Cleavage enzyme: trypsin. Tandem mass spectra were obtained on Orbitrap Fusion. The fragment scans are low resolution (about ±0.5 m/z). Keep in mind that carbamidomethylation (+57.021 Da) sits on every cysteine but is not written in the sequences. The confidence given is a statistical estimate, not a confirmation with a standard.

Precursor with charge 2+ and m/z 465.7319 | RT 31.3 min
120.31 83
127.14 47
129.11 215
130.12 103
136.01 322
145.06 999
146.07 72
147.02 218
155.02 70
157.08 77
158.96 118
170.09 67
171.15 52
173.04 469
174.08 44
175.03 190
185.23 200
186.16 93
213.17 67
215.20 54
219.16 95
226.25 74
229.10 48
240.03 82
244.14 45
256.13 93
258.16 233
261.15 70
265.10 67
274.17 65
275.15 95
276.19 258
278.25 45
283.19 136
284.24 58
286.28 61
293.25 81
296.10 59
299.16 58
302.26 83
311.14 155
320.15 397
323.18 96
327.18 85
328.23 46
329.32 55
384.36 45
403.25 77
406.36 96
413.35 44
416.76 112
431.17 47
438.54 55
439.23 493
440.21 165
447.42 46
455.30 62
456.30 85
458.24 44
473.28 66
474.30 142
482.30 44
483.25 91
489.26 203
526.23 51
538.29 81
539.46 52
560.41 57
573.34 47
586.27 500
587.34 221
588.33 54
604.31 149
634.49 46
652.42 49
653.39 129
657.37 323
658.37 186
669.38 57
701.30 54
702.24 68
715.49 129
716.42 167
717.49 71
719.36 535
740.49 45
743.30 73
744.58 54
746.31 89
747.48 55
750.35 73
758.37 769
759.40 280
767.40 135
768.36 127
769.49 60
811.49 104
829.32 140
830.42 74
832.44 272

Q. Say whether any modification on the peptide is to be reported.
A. No, none to report.

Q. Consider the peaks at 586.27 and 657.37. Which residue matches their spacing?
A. It works out to 71.10, which fits alanine (A) (residue mass 71.04).

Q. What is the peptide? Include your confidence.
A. TATAFYEK
Match probability: 0.99
Alternative assignments: none

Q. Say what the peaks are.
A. 129.11 is y1-H2O+, 136.01 is imm Y, 145.06 is a2+, 147.02 is y1+, 155.02 is b2-H2O+, 173.04 is b2+, 256.13 is b3-H2O+, 258.16 is y2-H2O+, 274.17 is b3+, 276.19 is y2+, 327.18 is b4-H2O+, 439.23 is y3+, 440.21 is y3+ isotope, 474.30 is b5-H2O+, 586.27 is y4+, 587.34 is y4+ isotope, 657.37 is y5+, 758.37 is y6+, 759.40 is y6+ isotope, 829.32 is y7+, 830.42 is y7+ isotope

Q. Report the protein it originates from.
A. NO-associated protein 1, chloroplastic/mitochondrial (NOA1, Q66GP9), residues 436 to 443 (shared; other genes: 4).

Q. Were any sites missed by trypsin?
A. No site was missed.

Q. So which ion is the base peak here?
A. The ion a2+ gives the peak at m/z 145.06; it corresponds to the first 2 residues (TA), charge 1+, minus CO.

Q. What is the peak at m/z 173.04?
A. For m/z 173.04, the assignment is b2+: the first 2 residues (TA), charge 1+.